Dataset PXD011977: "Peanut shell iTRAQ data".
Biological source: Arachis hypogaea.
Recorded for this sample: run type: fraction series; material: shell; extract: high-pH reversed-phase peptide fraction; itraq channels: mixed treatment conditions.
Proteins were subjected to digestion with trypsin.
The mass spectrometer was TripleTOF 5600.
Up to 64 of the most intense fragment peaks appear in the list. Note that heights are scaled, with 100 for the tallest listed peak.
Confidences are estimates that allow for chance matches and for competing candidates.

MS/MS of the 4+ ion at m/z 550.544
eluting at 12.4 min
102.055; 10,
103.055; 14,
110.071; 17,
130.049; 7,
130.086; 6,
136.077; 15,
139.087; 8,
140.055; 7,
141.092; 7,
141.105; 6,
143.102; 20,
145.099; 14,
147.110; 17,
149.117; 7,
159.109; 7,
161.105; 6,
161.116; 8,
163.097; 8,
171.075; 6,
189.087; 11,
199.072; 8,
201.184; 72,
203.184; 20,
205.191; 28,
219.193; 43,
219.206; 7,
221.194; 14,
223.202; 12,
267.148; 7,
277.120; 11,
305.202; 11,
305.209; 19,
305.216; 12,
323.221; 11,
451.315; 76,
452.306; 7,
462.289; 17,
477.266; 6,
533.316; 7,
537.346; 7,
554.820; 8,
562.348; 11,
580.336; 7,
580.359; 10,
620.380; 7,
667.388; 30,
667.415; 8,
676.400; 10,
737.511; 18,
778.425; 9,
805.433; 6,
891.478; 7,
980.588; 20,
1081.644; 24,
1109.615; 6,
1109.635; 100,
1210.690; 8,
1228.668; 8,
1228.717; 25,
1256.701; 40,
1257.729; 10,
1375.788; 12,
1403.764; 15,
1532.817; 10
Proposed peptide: (itraq8)-K(itraq8)GEGEFFESEK(itraq8) [near certain]
Mods: an iTRAQ 8-plex tag on the N-terminus, an iTRAQ 8-plex tag on K1 and an iTRAQ 8-plex tag on K11
Molecular formula: C78[13C]21H155N22[15N]3O30
Theoretical neutral mass: 2198.1987 Da
Matched intensity: 40%
Bond coverage: 9 of 10
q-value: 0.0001
Measured neutral mass: 2198.147 Da
Peaks accounted for: 1109.64 is b5; 451.32 is y1; 1256.70 is b6; 667.39 is y3; 1081.64 is a5; 980.59 is b4; 305.21 is tag ion; 737.51 is b1; 462.29 is b3^2; 1403.76 is b7; 562.35 is y2-H2O; 1532.82 is b8; 580.36 is y2; 102.06 is imm(E); 778.43 is y4-H2O